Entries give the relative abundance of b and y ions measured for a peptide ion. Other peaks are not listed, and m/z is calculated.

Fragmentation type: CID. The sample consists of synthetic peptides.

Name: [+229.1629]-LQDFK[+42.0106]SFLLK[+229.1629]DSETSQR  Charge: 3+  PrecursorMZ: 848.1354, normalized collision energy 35
303.178 1 y2+
343.254 11 b1+
390.210 3 y3+
452.260 6 b5++
471.313 5 b2+
491.257 19 y4+
569.311 1 b7++
586.340 58 b3+
590.312 3 y8++
620.300 2 y5+
625.853 2 b8++
646.854 10 y9++
707.332 67 y6+
733.408 7 b4+
776.930 8 y11++
820.446 19 y12++
822.359 18 y7+
861.024 16 b10++
903.514 2 b5+
918.537 100 b11++
962.053 9 b12++
979.033 83 y14++
990.546 4 b6+
1026.574 5 b13++
1036.547 20 y15++
1077.098 2 b14++
1100.576 3 y16++
1120.614 5 b15++
1137.614 6 b7+
1179.617 8 y8+
1184.644 20 b16++
1250.698 6 b8+
1292.701 2 y9+
1639.885 2 y12+

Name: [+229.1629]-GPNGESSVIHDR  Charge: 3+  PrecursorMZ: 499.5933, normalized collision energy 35
175.119 11 y1+
214.106 10 y3++
270.648 11 y4++
287.192 10 b1+
290.146 11 y2+
320.182 14 y5++
363.698 10 y6++
384.244 2 b2+
407.214 40 y7++
427.205 56 y3+
471.736 10 y8++
540.289 100 y4+
555.309 22 b4+
557.268 4 y10++
604.317 12 b10++
605.794 5 y11++
639.357 22 y5+
661.831 19 b11++
684.351 35 b5+
726.389 17 y6+
771.383 10 b6+
813.421 20 y7+
858.415 12 b7+
957.484 10 b8+
1070.568 3 b9+

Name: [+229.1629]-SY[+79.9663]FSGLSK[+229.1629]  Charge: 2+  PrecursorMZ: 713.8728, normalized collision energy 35
317.202 17 b1+
376.276 64 y1+
434.260 1 y6++
463.308 99 y2+
555.775 2 y7++
560.232 10 b2+
576.392 34 y3+
633.413 78 y4+
707.300 13 b3+
720.445 43 y5+
794.332 13 b4+
851.354 22 b5+
867.514 55 y6+
964.438 100 b6+
1051.470 12 b7+
1110.543 24 y7+